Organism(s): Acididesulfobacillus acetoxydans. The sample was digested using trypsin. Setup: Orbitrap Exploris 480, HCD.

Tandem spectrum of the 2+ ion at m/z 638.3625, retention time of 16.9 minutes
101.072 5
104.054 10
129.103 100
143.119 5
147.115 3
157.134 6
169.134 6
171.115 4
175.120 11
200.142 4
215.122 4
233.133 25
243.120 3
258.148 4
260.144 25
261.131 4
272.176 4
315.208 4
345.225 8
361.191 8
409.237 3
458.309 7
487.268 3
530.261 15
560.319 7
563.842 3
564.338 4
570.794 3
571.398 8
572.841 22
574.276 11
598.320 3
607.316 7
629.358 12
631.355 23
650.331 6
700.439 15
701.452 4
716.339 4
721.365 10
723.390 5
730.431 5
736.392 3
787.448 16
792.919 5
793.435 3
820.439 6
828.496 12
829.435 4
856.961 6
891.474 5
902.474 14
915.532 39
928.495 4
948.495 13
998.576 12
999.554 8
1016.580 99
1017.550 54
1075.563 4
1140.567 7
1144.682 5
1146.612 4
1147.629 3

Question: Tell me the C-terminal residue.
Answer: Arginine, written R.

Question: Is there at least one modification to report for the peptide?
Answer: Nope.

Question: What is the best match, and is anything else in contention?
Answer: MKTSQEIIGLR [99%]

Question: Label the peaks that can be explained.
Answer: 175.12 [y1], 345.23 [y3], 458.31 [y4], 571.40 [y5], 700.44 [y6], 828.50 [y7], 915.53 [y8], 1016.58 [y9], 1144.68 [y10], 572.84 [y10²⁺], 260.14 [b2], 361.19 [b3], 998.58 [y9-H2O], 999.55 [y9-NH3], 563.84 [y10-H2O²⁺], 243.12 [b2-NH3], 629.36 [p-H2O²⁺], 143.12 [int. IG-CO], 171.12 [int. IG], 101.07 [Q immonium], 104.05 [M immonium]
Probably co-isolated: GASLGAVAYSPQR [z=2] - 487.27 [y4], 650.33 [y5], 721.37 [y6], 820.44 [y7], 891.47 [y8], 948.50 [y9]